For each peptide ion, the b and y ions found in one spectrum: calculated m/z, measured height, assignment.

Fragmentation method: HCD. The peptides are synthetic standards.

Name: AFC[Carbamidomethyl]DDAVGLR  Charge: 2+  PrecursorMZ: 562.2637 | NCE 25
175.119 Th, 5 y1
219.113 Th, 21 b2
345.224 Th, 15 y3
379.143 Th, 13 b3
444.293 Th, 7 y4
453.211 Th, 100 y8^2+
515.330 Th, 15 y5
526.745 Th, 17 y9^2+
630.357 Th, 8 y6
745.384 Th, 58 y7
905.415 Th, 74 y8

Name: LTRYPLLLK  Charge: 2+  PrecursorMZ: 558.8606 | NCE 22
147.113 Th, 71 y1
215.139 Th, 4 b2
260.197 Th, 59 y2
371.240 Th, 6 b3
372.724 Th, 8 b6^2+
373.281 Th, 10 y3
429.266 Th, 28 b7^2+
451.795 Th, 3 y7^2+
485.808 Th, 37 b8^2+
583.418 Th, 5 y5
744.440 Th, 26 b6
857.524 Th, 94 b7
970.608 Th, 100 b8

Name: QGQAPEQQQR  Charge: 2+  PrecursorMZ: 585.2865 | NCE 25
175.119 Th, 7 y1
303.178 Th, 6 y2
393.199 Th, 88 y6^2+
428.717 Th, 21 y7^2+
431.236 Th, 8 y3
492.746 Th, 4 y8^2+
521.257 Th, 6 y9^2+
559.295 Th, 8 y4
611.278 Th, 2 b6
688.337 Th, 4 y5
785.390 Th, 100 y6
856.427 Th, 5 y7

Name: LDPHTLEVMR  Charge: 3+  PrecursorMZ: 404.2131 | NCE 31
175.119 Th, 21 y1
203.118 Th, 2 y3^2+
229.118 Th, 19 b2
282.642 Th, 1 b5^2+
306.159 Th, 10 y2
326.171 Th, 1 b3
403.706 Th, 1 b7^2+
405.228 Th, 21 y3
443.234 Th, 52 y7^2+
463.230 Th, 2 b4
491.761 Th, 20 y8^2+
534.270 Th, 22 y4
549.274 Th, 1 y9^2+
564.278 Th, 1 b5
647.354 Th, 38 y5
677.362 Th, 2 b6
748.402 Th, 100 y6
885.461 Th, 16 y7

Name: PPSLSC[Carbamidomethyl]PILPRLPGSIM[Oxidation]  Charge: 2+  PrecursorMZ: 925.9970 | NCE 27
166.053 Th, 5 y1
195.113 Th, 3 b2
279.137 Th, 4 y2
282.145 Th, 17 b3
395.229 Th, 34 b4
482.261 Th, 34 b5
520.244 Th, 37 y5
642.292 Th, 57 b6
666.379 Th, 4 b12^2+
739.344 Th, 3 b7
786.932 Th, 10 b15^2+
789.429 Th, 3 y7
828.944 Th, 9 y15^2+
843.474 Th, 79 b16^2+
852.428 Th, 26 b8
877.471 Th, 52 y16^2+
886.482 Th, 100 y8
965.512 Th, 69 b9
999.566 Th, 27 y9
1112.650 Th, 4 y10
1209.702 Th, 82 y11
1218.666 Th, 5 b11
1331.750 Th, 18 b12
1369.733 Th, 20 y12
1456.765 Th, 18 y13
1569.849 Th, 4 y14
1656.881 Th, 4 y15

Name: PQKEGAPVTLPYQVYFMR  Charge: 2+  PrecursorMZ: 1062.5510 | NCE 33
175.119 Th, 9 y1
226.119 Th, 49 b2
354.214 Th, 21 b3
453.228 Th, 2 y3
483.256 Th, 17 b4
540.278 Th, 6 b5
611.315 Th, 47 b6
616.291 Th, 11 y4
715.360 Th, 3 y5
807.436 Th, 7 b8
843.418 Th, 2 y6
949.995 Th, 15 y16^2+
1021.568 Th, 11 b10
1103.534 Th, 65 y8
1216.618 Th, 16 y9
1317.666 Th, 22 y10
1416.734 Th, 5 y11
1513.787 Th, 100 y12
1584.824 Th, 6 y13
1641.846 Th, 15 y14
1770.888 Th, 7 y15

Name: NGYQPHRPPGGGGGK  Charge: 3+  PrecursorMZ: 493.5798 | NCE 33
147.113 Th, 5 y1
172.072 Th, 13 b2
204.134 Th, 3 y2
261.156 Th, 1 y3
313.666 Th, 2 y8^2+
318.177 Th, 1 y4
335.135 Th, 17 b3
349.156 Th, 1 b6^2+
391.717 Th, 7 y9^2+
432.220 Th, 2 y6
460.246 Th, 22 y10^2+
508.773 Th, 100 y11^2+
529.273 Th, 6 y7
572.802 Th, 4 y12^2+
626.326 Th, 23 y8
654.334 Th, 4 y13^2+
682.845 Th, 8 y14^2+
782.427 Th, 11 y9
853.406 Th, 1 b7
919.486 Th, 8 y10
1016.538 Th, 8 y11

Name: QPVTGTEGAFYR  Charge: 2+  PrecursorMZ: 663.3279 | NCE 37
175.119 Th, 46 y1
226.119 Th, 4 b2
325.187 Th, 7 b3
338.182 Th, 16 y2
422.203 Th, 2 y7^2+
426.235 Th, 2 b4
485.251 Th, 18 y3
556.288 Th, 11 y4
599.299 Th, 1 y11^2+
613.309 Th, 93 y5
742.352 Th, 44 y6
770.368 Th, 1 b8
843.400 Th, 33 y7
900.421 Th, 100 y8
1001.469 Th, 87 y9
1100.537 Th, 71 y10
1151.537 Th, 2 b11
1197.590 Th, 4 y11

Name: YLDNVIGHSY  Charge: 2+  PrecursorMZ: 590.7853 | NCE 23
182.081 Th, 5 y1
269.113 Th, 8 y2
277.155 Th, 49 b2
338.177 Th, 1 y6^2+
392.182 Th, 15 b3
395.198 Th, 2 y7^2+
406.172 Th, 8 y3
452.712 Th, 2 y8^2+
456.732 Th, 2 b8^2+
463.194 Th, 51 y4
500.248 Th, 7 b9^2+
506.225 Th, 9 b4
509.254 Th, 7 y9^2+
576.278 Th, 76 y5
605.293 Th, 32 b5
675.346 Th, 13 y6
718.377 Th, 12 b6
775.398 Th, 1 b7
789.389 Th, 18 y7
904.416 Th, 100 y8
912.457 Th, 5 b8
999.489 Th, 3 b9
1017.500 Th, 11 y9